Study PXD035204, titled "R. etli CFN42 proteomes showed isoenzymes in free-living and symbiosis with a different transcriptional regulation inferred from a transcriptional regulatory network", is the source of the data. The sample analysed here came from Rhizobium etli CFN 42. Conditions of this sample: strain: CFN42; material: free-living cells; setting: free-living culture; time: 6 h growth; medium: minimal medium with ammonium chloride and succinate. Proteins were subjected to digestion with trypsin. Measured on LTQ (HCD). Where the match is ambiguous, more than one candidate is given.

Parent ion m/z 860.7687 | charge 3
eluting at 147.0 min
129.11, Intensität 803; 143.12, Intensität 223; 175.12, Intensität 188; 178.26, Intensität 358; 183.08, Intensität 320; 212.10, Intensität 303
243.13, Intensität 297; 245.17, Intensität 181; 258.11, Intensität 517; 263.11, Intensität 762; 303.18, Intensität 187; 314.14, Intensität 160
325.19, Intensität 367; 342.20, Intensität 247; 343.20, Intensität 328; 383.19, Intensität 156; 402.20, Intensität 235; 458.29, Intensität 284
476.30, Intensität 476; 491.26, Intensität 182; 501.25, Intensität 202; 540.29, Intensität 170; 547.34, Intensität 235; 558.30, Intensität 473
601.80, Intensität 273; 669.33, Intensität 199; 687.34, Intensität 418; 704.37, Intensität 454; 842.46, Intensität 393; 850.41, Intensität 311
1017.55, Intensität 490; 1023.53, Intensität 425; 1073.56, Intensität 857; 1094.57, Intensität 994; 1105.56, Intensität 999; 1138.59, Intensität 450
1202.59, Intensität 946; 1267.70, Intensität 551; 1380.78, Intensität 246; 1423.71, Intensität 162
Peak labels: y1 175.12, y8 1017.55, y20++ 1105.56, b3 258.11, y12-CH4SO 1423.71, y20-CH4SO++ 1073.56, b2-H2O 183.08
Potential peptides:
- EAGIPGIDLAGVHDAM(ox)PYLVQQNR (toss-up, 60%)